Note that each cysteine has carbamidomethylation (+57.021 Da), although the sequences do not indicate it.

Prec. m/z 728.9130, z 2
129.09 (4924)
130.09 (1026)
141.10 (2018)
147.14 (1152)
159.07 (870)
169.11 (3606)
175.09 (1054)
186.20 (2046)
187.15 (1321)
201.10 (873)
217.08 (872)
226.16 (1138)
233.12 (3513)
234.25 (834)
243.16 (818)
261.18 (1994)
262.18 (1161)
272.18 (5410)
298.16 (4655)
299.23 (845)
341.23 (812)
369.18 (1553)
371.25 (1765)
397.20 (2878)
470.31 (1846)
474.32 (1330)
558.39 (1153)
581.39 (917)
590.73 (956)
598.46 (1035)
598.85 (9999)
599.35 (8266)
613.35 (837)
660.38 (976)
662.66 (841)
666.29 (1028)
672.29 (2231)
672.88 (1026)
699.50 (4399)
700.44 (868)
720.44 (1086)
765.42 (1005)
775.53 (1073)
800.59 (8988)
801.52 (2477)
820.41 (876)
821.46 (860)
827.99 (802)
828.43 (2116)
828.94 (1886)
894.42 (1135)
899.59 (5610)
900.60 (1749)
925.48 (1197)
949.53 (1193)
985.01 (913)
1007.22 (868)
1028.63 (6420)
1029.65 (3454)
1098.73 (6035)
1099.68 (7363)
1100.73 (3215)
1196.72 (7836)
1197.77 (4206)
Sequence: LFPAEVTTQVVPR 99%
Elemental formula: C67H109N17O19; Precursor error: +2.0 ppm; Matched intensity: 55%; Cleavages seen: 11 of 12; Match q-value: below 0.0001; Protein match: Adenylosuccinate lyase (Nmar_1455, A9A3T9); Protein positions: 217-229; Precursor neutral mass: 1455.811 Da; Order taken from the database: L1-F2
Ion assignments:
175.09 → y1
233.12 → a2
243.16 → b2-18
261.18 → b2
272.18 → y2
341.23 → b3-17 or y6-18(2+)
371.25 → y3
470.31 → y4
558.39 → b5
581.39 → y5-17
598.46 → y5
598.85 → y11(2+)
699.50 → y6
700.44 → y6 M+1
800.59 → y7
801.52 → y7 M+1
899.59 → y8
900.60 → y8 M+1
1028.63 → y9
1029.65 → y9 M+1
1099.68 → y10
1100.73 → y10 M+1
1196.72 → y11
1197.77 → y11 M+1

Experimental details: Biological source: Nitrosopumilus maritimus SCM1. Recorded for this sample: strain: SCM1; material: whole cells; medium: trace metal clean medium with 1 mM ammonia. The protease here was trypsin. Spectra were acquired on Orbitrap Fusion. Fragment m/z values are accurate only to about 0.5.